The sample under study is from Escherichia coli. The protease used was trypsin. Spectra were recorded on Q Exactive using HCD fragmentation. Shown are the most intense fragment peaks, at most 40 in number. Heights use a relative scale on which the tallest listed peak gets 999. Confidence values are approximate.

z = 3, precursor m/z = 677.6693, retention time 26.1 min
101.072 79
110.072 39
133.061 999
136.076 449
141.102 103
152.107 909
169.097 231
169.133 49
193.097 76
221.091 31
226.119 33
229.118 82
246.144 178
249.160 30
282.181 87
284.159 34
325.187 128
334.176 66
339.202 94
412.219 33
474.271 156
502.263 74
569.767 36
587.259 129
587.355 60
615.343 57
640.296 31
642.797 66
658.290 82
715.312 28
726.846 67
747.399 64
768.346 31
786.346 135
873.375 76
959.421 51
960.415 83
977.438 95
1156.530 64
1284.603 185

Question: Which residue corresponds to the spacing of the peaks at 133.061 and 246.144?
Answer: Gap of 113.083 observed, consistent with residue mass 113.084 for leucine or isoleucine (L/I).

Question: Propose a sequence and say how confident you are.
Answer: {"SFSHQAGASSK[+68.0262]QPALGYLN": "99%"}

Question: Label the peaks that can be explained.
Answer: y1 at 133.06 | Y immonium at 136.08 | int. PA at 169.10 | b12 at 1284.60 | y2 at 246.14 | b8 at 786.35 | b5 at 587.26 | int. K[+68.0262]Q at 325.19 | int. PA-CO at 141.10 | int. PALG at 339.20 | int. PAL at 282.18 | b10 at 960.42 | b6 at 658.29 | y2-NH3 at 229.12 | Q immonium at 101.07 | int. GY-CO at 193.10 | b9 at 873.38 | int. PALGY at 502.26 | b14++ at 726.85 | int. LGY at 334.18 | b12++ at 642.80 | y7 at 747.40 | b11 at 1156.53 | int. PALGYL at 615.34 | H immonium at 110.07 | b11-H2O++ at 569.77 | int. SK[+68.0262] at 284.16 | int. SK[+68.0262]Q at 412.22 | int. QP at 226.12 | b8-H2O at 768.35 | int. GY at 221.09 | b7 at 715.31

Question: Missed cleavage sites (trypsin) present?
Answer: No.

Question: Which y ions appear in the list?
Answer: y1, y2 and y7.

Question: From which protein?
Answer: Small ribosomal subunit protein uS7 (rpsG, P02359), residues 161 to 179.

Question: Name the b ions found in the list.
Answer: b5, b6, b7, b8, b9, b10, b11, b12 and b14.